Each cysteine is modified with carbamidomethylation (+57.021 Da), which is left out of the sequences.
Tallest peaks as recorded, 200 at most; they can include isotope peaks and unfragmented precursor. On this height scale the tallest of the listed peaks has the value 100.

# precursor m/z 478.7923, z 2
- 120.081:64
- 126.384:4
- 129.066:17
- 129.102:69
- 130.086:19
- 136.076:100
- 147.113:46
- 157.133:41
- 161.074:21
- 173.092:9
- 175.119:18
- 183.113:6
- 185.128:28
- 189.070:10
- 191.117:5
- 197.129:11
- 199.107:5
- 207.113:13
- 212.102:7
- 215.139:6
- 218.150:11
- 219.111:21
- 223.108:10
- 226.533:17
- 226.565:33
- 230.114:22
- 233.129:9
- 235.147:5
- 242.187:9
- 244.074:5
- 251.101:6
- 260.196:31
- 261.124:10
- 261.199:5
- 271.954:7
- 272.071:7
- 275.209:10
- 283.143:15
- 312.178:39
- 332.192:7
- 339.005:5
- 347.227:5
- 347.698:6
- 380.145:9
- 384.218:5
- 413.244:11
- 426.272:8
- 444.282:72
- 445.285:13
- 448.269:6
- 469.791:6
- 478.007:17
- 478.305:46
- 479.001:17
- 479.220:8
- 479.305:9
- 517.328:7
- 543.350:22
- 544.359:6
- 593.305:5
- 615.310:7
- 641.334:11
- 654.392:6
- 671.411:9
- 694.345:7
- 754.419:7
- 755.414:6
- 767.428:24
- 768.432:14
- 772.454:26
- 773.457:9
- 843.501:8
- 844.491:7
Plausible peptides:
1. LATQVPSLK, 99%
Mods: none | Formula: C43H77N11O13 | Calculated mass: 955.5702 Da | Explained intensity: 36% | Cleavages seen: 7 of 8 | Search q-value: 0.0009 | From protein: ABC transporter substrate-binding protein (CBS1_07630, A0ABX5QSV9) | Order not fixed by the main ion series: L1-A2
Peak identities: 147.113 (y1); 260.196 (y2); 347.227 (y3); 444.282 (y4); 543.350 (y5); 671.411 (y6); 772.454 (y7); 185.128 (b2); 129.102 (y1-H2O); 130.086 (y1-NH3); 242.187 (y2-H2O); 426.272 (y4-H2O); 413.244 (y8-H2O²⁺); 157.133 (a2); 469.791 (p-H2O²⁺); 261.199 (y2+i); 445.285 (y4+i); 773.457 (y7+i)

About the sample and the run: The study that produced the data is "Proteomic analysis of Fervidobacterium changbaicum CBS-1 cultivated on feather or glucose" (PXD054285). The sample was sourced from Fervidobacterium changbaicum. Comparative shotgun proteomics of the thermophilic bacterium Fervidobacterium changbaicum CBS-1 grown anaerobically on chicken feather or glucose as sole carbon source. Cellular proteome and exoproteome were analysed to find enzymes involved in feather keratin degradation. Sample details: strain: CBS-1; genome: CP026721. Proteins were digested with trypsin. Measured on Orbitrap Exploris 480.